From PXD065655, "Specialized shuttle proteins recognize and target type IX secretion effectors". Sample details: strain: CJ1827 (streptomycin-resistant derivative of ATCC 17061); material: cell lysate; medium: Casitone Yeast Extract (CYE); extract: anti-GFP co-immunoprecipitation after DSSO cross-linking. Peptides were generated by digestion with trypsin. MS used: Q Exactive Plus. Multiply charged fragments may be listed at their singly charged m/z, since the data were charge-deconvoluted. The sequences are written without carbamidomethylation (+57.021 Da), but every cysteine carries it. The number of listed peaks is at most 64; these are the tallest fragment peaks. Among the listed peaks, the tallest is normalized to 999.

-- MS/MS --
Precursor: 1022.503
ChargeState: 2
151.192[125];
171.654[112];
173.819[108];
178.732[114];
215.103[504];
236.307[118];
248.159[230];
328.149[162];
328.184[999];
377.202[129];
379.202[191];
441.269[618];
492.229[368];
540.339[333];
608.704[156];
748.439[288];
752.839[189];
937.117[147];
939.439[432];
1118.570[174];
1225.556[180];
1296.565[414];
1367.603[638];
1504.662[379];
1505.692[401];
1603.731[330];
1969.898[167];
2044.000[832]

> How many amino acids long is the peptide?
19 amino acid residues.

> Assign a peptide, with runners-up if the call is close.
DVLIVHAAGNDGYNIDETK
Probability: 99%

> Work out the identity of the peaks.
328.184 (b(3)), 2044.000 (precursor), 1367.603 (y(13)), 441.269 (b(4)), 215.103 (b(2)), 939.439 (y(8)), 1296.565 (y(12)), 1504.662 (y(14)), 492.229 (y(4)), 540.339 (b(5)), 1603.731 (y(15)), 748.439 (b(7)), 248.159 (y(2)), 752.839 (y(14)^2+), 377.202 (y(3))

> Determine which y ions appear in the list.
y2, y3, y4, y8, y12, y13, y14 and y15.

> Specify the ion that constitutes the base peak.
m/z 328.184: b(3), the first 3 residues (DVL), charge 1+.